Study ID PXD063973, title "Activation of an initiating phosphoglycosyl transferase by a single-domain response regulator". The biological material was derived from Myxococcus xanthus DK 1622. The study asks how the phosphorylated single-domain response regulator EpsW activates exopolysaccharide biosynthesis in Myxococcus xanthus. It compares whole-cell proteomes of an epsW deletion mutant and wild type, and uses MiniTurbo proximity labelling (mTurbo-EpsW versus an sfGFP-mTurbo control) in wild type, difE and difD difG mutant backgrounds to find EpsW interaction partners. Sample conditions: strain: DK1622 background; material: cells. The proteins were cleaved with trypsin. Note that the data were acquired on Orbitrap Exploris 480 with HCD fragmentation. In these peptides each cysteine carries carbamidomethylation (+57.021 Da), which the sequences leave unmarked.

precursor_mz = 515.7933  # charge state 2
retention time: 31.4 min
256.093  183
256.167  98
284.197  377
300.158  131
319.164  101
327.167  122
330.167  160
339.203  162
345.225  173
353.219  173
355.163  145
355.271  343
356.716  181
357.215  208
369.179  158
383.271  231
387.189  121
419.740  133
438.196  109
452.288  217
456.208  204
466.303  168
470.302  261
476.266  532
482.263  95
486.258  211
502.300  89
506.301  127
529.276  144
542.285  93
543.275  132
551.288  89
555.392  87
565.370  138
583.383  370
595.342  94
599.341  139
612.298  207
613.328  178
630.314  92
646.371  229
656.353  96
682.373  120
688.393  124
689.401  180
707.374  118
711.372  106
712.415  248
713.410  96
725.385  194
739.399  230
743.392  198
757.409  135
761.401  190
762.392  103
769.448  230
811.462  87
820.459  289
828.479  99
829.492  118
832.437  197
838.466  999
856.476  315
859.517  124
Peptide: LLGVSLEGSVG (confident, 99%)
Precursor error: +1.4 ppm; Backbone bonds with an ion: 7 of 10; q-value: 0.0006; Organism: Myxococcus xanthus; Residues the ladder does not order: L1-G3, V10-G11
Ions assigned:
b3: 284.197
internal LEG: 300.158
y4: 319.164
internal SLE: 330.167
a4: 355.271
internal LGVS: 357.215
b4: 383.271
internal SLEG: 387.189
b5-H2O: 452.288
b5: 470.302
y6-H2O: 543.275
a6: 555.392
b6-H2O: 565.370
b6: 583.383
y7-H2O: 630.314
b7: 712.415
b8: 769.448
a9: 828.479
b9-H2O: 838.466
b9: 856.476